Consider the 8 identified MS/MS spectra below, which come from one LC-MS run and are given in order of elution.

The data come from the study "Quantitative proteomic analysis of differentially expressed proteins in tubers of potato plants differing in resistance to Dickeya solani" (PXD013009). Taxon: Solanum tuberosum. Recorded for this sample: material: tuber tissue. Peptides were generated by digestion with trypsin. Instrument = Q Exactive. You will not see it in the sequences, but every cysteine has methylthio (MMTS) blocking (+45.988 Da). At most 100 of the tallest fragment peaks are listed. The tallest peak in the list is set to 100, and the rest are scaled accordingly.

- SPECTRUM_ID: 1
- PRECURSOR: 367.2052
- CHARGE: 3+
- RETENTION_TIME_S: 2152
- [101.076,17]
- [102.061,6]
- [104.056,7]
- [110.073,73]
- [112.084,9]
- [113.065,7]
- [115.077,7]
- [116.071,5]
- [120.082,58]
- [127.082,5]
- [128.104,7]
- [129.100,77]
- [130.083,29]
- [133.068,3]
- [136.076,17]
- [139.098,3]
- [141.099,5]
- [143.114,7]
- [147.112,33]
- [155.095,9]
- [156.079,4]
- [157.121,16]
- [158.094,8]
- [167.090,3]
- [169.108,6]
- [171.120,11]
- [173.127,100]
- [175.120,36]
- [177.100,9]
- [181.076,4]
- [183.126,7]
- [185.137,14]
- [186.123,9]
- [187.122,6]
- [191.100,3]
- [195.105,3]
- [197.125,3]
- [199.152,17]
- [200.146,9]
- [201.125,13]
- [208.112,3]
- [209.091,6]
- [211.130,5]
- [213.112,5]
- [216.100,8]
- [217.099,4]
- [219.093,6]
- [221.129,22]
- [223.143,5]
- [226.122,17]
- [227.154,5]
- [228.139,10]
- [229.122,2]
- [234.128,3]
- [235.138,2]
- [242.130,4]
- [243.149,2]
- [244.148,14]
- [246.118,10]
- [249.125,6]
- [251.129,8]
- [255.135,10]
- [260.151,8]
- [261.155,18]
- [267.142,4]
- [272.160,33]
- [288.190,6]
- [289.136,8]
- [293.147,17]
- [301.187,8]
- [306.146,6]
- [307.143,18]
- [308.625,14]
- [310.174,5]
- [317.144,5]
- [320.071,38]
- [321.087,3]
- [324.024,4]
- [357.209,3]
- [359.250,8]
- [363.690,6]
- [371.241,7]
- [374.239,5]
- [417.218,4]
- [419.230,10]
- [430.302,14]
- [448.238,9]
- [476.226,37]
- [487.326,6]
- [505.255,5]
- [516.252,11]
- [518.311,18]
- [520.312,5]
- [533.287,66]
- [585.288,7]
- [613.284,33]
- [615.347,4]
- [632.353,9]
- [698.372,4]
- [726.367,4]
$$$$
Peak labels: y1 (147.112), y2 (261.155), y3 (374.239), y4 (487.326), b4 (476.226), b5 (613.284), b5(2+) (307.143), b6 (726.367), b6(2+) (363.690), y3-17 (357.209), a5 (585.288), a6 (698.372), immonium H (110.073), immonium F (120.082)
Proposed peptide: RDFGHLINK
Confidence in the match: strong, 95%
Lower-ranked matches: -
Precursor error: +0.3 ppm
Matched intensity: 23%
Order not fixed by the main ion series: R1-G4

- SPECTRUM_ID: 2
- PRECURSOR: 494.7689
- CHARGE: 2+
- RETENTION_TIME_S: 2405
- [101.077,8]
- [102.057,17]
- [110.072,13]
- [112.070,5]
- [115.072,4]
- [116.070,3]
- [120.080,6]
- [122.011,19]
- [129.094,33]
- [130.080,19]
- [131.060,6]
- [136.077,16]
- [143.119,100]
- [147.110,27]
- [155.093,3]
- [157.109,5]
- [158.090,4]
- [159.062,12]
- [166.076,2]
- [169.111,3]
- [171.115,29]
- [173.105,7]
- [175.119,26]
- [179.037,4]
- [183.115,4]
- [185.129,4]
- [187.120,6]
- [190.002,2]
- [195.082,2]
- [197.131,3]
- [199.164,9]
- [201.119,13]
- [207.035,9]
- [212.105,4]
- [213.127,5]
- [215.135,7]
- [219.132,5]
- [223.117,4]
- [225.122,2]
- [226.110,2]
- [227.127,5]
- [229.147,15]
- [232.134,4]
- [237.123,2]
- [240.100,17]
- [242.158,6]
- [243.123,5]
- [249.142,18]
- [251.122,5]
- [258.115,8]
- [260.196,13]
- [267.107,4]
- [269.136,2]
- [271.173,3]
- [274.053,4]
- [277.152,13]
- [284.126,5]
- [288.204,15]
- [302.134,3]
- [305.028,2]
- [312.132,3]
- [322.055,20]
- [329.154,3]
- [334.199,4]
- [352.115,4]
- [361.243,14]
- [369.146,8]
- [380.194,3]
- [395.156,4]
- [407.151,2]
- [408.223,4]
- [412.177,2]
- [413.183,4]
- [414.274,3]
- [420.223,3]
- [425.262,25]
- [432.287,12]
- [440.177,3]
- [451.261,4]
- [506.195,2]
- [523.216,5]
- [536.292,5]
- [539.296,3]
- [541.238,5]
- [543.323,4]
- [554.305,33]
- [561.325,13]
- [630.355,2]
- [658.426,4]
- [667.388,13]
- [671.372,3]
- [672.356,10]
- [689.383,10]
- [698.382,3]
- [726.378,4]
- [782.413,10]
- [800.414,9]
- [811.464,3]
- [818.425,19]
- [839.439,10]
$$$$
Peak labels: y2 (260.196), y3 (361.243), y4 (432.287), y5 (561.325), y6 (689.383), y7 (818.425), b2 (171.115), y4-18 (414.274), y6-18 (671.372), y6-17 (672.356), y7-18 (800.414), a2 (143.119), int(EAT-18) (284.126), int(EAT) (302.134)
Proposed peptide: GLEQEATLK
Confidence in the match: very strong, 99%
Lower-ranked matches: -
Precursor error: -0.4 ppm
Matched intensity: 27%
Order not fixed by the main ion series: G1-L2, L8-K9

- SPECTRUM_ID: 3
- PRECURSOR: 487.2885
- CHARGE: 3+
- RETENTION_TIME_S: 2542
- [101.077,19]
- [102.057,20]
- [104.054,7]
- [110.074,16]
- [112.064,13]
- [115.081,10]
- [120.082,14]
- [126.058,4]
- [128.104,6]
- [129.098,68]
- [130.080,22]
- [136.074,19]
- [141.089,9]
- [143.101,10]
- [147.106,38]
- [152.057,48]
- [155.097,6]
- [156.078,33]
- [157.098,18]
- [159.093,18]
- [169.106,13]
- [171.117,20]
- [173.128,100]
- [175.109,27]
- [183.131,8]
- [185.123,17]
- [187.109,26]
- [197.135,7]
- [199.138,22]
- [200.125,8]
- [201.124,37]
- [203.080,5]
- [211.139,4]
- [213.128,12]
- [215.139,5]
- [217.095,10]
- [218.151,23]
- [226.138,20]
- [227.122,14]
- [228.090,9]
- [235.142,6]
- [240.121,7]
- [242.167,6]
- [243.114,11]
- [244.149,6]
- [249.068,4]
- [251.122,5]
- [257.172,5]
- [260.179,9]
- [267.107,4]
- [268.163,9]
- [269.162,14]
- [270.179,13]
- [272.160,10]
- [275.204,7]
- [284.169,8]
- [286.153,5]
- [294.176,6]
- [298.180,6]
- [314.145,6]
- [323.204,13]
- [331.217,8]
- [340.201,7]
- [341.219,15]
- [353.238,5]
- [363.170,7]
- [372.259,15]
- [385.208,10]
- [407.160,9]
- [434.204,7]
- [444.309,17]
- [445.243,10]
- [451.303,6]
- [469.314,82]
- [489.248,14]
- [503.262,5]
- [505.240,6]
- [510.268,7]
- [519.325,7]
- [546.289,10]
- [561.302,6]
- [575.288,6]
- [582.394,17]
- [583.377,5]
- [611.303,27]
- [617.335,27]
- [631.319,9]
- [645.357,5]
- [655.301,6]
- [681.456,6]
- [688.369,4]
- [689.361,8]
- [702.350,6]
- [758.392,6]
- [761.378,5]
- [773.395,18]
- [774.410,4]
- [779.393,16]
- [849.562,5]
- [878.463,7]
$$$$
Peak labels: y2 (275.204), y3 (372.259), y4 (469.314), y5 (582.394), y6 (681.456), y8 (849.562), b3 (298.180), b4 (385.208), b6 (611.303), b8 (779.393), b9 (878.463), y4-18 (451.303), b8-18 (761.378), a3 (270.179)
Proposed peptide: TPVSPEPAVIPPKK
Confidence in the match: very strong, 99%
Lower-ranked matches: -
Precursor error: -0.6 ppm
Matched intensity: 16%
Order not fixed by the main ion series: T1-V3, P5-E6, P7-A8

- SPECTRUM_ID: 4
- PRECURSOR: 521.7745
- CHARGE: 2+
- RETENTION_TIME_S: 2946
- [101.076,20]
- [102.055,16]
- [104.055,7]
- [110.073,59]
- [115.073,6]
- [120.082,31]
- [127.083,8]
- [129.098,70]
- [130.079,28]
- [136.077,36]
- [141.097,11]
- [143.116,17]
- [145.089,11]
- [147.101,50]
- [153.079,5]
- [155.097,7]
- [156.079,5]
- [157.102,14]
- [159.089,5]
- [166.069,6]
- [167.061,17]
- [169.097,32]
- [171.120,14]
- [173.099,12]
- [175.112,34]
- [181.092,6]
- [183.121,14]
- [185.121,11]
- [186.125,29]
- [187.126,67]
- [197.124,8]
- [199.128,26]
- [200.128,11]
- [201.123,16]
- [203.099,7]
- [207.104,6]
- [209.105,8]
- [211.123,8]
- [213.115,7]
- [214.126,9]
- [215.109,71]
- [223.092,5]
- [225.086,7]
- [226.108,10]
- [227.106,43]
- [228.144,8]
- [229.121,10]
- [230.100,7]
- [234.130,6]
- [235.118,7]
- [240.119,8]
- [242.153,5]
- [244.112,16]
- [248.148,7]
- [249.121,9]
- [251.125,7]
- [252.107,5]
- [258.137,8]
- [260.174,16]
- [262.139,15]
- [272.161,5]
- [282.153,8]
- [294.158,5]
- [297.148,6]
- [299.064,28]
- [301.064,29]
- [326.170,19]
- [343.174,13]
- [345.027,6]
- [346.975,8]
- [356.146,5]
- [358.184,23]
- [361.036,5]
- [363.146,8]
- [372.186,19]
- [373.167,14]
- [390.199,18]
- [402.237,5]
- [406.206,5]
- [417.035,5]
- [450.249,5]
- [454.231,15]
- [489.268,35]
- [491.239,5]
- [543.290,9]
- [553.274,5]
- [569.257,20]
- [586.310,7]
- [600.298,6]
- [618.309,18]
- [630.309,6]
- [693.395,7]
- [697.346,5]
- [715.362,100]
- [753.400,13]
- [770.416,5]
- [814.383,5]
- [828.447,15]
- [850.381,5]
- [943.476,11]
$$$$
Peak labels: y2 (262.139), y3 (390.199), y4 (489.268), y5 (618.309), y6 (715.362), y6(2+) (358.184), y7 (828.447), y8 (943.476), y3-18 (372.186), y5-18 (600.298), y6-18 (697.346), immonium E (102.055)
Proposed peptide: VDLPEVQDK
Confidence in the match: very strong, 99%
Lower-ranked matches: -
Precursor error: +0.2 ppm
Matched intensity: 18%
Order not fixed by the main ion series: D8-K9

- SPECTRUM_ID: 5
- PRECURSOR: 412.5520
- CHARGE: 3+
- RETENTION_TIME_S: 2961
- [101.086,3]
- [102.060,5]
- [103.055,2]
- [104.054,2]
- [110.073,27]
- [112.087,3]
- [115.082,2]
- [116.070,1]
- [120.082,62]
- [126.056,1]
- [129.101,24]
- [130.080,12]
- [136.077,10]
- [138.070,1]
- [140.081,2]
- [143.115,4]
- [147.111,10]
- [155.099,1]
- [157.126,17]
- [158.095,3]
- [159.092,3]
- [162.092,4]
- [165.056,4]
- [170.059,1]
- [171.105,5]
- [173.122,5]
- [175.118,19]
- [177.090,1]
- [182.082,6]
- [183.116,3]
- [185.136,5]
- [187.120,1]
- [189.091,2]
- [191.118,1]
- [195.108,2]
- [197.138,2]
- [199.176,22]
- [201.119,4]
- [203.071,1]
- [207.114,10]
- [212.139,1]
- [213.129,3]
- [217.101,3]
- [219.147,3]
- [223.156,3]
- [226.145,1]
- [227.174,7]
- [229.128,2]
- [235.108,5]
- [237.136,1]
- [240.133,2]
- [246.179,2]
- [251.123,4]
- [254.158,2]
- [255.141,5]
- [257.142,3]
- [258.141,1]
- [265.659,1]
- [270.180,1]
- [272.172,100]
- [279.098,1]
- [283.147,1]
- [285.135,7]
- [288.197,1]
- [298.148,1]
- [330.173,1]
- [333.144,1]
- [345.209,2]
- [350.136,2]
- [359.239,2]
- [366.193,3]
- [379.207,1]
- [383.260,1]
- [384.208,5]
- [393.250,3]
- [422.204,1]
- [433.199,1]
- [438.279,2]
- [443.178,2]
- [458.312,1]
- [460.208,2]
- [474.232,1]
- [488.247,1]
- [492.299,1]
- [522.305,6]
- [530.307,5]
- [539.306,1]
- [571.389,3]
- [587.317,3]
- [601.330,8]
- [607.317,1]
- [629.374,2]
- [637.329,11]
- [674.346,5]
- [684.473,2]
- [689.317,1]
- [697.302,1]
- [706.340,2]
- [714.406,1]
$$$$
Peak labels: y1 (147.111), y2 (246.179), y3 (393.250), y4 (530.307), y4(2+) (265.659), y5 (629.374), b2 (258.141), b4 (460.208), b6 (706.340), b7(2+) (422.204), y1-18 (129.101), y2-17(2+) (115.082), y4-17(2+) (257.142), b2-18 (240.133), b4-17 (443.178), b6-17 (689.317), int(SDF) (350.136), immonium H (110.073), immonium F (120.082)
Proposed peptide: KESDFVHFVK
Confidence in the match: very strong, 99%
Lower-ranked matches: -
Precursor error: -0.4 ppm
Matched intensity: 29%
Order not fixed by the main ion series: K1-E2, S3-D4

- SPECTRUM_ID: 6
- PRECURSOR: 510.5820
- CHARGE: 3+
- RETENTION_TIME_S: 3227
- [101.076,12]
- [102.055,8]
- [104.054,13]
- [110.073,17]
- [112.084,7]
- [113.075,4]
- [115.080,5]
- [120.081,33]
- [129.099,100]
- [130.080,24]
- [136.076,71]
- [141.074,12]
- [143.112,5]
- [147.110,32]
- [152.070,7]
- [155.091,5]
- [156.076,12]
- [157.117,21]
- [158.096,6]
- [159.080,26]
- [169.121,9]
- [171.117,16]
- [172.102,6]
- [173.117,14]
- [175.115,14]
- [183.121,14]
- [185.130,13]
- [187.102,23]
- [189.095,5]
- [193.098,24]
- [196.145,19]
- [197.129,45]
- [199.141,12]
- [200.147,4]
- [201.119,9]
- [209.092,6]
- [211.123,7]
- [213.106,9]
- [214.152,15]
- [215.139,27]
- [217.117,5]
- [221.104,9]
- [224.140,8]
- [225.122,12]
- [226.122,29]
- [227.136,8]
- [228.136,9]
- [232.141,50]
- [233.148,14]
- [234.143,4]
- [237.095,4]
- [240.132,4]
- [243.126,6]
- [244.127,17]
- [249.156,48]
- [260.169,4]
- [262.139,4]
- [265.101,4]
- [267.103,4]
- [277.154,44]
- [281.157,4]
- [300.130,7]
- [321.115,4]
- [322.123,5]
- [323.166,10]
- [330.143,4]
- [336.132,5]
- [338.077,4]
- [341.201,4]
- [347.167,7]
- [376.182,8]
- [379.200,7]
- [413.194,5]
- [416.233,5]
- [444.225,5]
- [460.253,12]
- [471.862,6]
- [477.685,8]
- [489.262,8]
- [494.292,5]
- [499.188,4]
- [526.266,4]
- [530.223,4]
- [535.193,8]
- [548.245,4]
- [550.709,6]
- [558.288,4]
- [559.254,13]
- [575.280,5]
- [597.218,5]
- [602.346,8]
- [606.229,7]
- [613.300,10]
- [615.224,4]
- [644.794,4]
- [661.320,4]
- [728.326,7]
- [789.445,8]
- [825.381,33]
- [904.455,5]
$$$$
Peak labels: y1 (147.110), y3 (379.200), y4 (526.266), y5 (613.300), y6 (728.326), y7 (825.381), y7(2+) (413.194), y11(2+) (644.794), b2-18 (224.140), b2-17 (225.122), b3-18 (281.157), b4-18 (444.225), b5-18 (559.254), a2 (214.152), immonium M (104.054), immonium F (120.081), immonium Y (136.076)
Proposed peptide: QLGYDKPDSFTMK
Confidence in the match: very strong, 99%
Lower-ranked matches: -
Precursor error: +0.6 ppm
Matched intensity: 22%
Order not fixed by the main ion series: Q1-L2, G3-K6, T11-M12

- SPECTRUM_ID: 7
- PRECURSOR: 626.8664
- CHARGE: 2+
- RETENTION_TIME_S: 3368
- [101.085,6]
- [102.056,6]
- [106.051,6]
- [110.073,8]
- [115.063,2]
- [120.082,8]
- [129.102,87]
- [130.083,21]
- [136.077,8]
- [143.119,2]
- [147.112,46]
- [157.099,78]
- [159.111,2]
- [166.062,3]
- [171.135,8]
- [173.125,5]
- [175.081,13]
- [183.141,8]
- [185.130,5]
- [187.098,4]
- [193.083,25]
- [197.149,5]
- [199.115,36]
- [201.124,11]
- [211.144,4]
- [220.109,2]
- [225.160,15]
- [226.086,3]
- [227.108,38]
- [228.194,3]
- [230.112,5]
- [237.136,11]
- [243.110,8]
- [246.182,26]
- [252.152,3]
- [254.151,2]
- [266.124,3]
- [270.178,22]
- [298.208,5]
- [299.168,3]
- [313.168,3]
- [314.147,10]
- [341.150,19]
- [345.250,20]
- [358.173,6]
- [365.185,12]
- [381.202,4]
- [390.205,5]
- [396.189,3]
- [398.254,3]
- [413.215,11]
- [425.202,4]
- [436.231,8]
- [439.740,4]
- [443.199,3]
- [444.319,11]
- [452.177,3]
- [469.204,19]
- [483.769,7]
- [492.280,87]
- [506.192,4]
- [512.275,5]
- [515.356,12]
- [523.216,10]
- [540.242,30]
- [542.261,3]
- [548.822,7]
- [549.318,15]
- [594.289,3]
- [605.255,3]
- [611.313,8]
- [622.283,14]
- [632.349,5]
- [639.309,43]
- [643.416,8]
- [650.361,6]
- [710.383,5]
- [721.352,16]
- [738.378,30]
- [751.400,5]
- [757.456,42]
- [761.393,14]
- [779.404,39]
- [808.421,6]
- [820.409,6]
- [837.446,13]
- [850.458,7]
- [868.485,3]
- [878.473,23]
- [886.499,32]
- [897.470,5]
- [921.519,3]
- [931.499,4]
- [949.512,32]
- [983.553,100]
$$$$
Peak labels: y1 (147.112), y2 (246.182), y3 (345.250), y4 (444.319), y5 (515.356), y6 (643.416), y7 (757.456), y8 (886.499), y9 (983.553), y9(2+) (492.280), y10(2+) (548.822), b2 (157.099), b3 (270.178), b7 (738.378), y8-18 (868.485), y9-17(2+) (483.769), b7-17 (721.352), a2 (129.102), a7 (710.383), int(LP) (211.144), int(NQ) (243.110), int(NQA) (314.147), int(NQAV) (413.215), int(PENQ) (469.204), int(PENQA) (540.242), int(PENQAV) (639.309), immonium E (102.056)
Proposed peptide: GVLPENQAVVVK
Confidence in the match: very strong, 99%
Lower-ranked matches: -
Precursor error: -0.4 ppm
Matched intensity: 57%
Order not fixed by the main ion series: G1-V2

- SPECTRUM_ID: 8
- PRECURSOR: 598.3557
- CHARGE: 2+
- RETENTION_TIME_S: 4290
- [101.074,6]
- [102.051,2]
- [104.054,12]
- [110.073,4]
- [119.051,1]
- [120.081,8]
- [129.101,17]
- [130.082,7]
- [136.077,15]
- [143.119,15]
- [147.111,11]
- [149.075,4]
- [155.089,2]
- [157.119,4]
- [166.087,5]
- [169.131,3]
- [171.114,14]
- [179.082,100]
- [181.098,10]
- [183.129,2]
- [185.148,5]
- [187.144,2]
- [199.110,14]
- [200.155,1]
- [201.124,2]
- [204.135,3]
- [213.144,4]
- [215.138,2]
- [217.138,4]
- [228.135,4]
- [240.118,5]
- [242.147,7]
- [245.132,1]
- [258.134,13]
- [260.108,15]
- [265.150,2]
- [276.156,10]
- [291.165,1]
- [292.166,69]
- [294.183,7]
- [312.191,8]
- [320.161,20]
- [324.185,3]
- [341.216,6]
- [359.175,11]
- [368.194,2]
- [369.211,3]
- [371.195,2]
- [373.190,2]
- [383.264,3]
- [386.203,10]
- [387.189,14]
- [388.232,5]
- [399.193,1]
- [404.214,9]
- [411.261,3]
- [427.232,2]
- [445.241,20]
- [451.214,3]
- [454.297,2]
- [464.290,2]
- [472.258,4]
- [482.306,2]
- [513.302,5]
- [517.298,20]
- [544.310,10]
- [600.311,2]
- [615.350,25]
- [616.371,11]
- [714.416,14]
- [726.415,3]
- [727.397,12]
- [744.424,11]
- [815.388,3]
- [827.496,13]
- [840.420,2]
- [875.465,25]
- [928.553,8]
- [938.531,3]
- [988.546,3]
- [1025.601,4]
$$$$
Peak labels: y1 (147.111), y2 (204.135), y3 (291.165), y5 (445.241), y6 (544.310), y7 (615.350), y8 (714.416), y9 (827.496), y10 (928.553), y11 (1025.601), y11(2+) (513.302), b2 (171.114), b4 (369.211), b5 (482.306), y1-18 (129.101), y4-17 (371.195), y5-18 (427.232), b5-18 (464.290), a2 (143.119), a4 (341.216), int(AVG) (228.135), int(IPT-18) (294.183), int(IPT) (312.191), int(LVAV) (383.264), int(PTLV) (411.261)
Proposed peptide: GIPTLVAVGPSGK
Confidence in the match: very strong, 99%
Lower-ranked matches: -
Precursor error: -0.3 ppm
Matched intensity: 28%
Order not fixed by the main ion series: G1-I2, G9-P10